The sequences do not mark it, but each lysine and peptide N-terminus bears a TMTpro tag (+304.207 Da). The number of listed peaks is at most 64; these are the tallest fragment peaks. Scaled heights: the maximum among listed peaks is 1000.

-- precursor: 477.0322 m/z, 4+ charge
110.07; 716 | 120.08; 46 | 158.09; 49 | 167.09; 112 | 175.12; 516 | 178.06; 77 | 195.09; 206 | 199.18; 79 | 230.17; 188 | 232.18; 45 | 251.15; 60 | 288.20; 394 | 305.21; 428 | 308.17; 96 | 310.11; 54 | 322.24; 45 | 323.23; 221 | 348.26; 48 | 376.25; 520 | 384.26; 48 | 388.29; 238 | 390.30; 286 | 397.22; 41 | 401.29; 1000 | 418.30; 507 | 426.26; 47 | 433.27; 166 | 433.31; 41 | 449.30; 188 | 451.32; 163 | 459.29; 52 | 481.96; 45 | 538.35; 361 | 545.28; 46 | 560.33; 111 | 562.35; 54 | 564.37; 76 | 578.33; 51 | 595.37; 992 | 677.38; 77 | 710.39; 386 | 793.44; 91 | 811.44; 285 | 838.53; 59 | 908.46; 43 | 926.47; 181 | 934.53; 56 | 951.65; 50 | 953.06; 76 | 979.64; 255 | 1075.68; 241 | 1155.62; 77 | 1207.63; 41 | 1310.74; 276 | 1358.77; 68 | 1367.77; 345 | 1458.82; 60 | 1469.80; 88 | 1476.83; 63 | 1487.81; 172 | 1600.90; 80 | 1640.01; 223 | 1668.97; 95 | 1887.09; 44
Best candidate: IEKDTDGHLIR
Match confidence: 99%
Modifications: only the fixed ones | Elemental formula: C71[13C]14H143N19[15N]4O25 | Explained intensity: 70% | Bond coverage: 10 of 10 | Protein: Na(+)/H(+) exchange regulatory cofactor NHE-RF3 (Pdzk1, Q9JIL4) | Measured neutral mass: 1904.100 Da | Order taken from the database: none
Fragment ions: y1 (175.12); y2 (288.20); y3 (401.29); y4 (538.35); y5 (595.37); y6 (710.39); y7 (811.44); y8 (926.47); y9 (1358.77); y10 (1487.81); b1 (418.30); b3 (979.64); b6 (1310.74); b7 (1367.77); y1-NH3 (158.09); y3-NH3 (384.26); y7-H2O++ (397.22); y8-H2O (908.46); y10-H2O (1469.80); b9-NH3 (1600.90); a1 (390.30); a3 (951.65); prec++ (953.06); GH-CO internal (167.09); GH internal (195.09); HL internal (251.15); GHL internal (308.17); DGH internal (310.11); EK internal (562.35); EKD internal (677.38); Imm-H (110.07); cleaved tag (305.21)

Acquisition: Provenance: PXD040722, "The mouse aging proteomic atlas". The sample was sourced from Mus musculus. Sample conditions: strain: C57BL/6J; genotype: wild type; mixed in run: ages 6, 15, 24 and 30 months. The protease here was trypsin. MS used: Orbitrap Fusion Lumos.